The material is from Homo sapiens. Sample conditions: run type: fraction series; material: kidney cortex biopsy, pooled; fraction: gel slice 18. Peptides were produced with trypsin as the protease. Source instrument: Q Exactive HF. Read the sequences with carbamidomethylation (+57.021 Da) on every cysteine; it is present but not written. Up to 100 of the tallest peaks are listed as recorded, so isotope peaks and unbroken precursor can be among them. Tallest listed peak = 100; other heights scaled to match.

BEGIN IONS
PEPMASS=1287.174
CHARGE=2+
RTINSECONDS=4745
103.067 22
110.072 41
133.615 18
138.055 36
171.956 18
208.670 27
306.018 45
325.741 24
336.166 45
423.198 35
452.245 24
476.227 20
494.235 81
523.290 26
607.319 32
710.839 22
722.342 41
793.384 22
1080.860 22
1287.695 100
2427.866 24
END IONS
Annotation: {"110.072": "imm H", "336.166": "b(3)+", "423.198": "b(4)+", "452.245": "y(4)+", "476.227": "b(5)-H2O+", "494.235": "b(5)+", "523.290": "y(5)+", "607.319": "b(6)+", "710.839": "b(14)++", "722.342": "b(7)+", "793.384": "b(8)+"}
Rank 1: (+27.99)-GIHSAIDASQTPDVVFASILAAFSK (about even)